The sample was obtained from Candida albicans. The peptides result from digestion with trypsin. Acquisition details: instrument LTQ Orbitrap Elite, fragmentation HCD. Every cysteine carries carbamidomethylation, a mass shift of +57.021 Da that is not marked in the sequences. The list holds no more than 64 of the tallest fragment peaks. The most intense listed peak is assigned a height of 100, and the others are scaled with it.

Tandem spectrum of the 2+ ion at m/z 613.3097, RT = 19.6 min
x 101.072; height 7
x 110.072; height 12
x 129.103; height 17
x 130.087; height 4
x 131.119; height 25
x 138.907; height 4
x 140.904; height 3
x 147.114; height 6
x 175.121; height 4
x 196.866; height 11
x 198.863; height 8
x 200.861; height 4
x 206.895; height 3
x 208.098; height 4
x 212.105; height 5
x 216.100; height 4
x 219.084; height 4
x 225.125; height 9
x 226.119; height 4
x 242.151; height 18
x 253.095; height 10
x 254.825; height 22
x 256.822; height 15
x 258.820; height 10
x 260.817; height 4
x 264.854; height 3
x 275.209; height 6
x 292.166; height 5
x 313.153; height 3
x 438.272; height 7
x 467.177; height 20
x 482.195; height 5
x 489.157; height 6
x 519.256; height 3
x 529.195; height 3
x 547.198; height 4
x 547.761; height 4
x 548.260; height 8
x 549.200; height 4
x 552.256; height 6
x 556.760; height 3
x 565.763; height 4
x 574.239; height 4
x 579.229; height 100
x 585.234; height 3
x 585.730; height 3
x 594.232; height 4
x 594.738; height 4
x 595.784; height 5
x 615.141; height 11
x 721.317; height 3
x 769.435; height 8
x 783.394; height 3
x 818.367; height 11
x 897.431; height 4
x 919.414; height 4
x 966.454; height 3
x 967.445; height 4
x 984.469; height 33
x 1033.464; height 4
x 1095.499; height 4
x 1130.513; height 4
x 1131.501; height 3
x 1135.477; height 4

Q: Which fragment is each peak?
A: 147.114 y1 | 275.209 y2 | 438.272 y3 | 783.394 y6 | 897.431 y7 | 984.469 y8 | 556.760 y9(2+) | 242.151 b2 | 129.103 y1-H2O | 130.087 y1-NH3 | 966.454 y8-H2O | 967.445 y8-NH3 | 1095.499 y9-NH3 | 547.761 y9-H2O(2+) | 548.260 y9-NH3(2+) | 225.125 b2-NH3 | 101.072 imm Q

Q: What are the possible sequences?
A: LQSNTEDYKK [0.99]

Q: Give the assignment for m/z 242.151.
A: For m/z 242.151, the assignment is b2: the first 2 residues (LQ), charge 1+.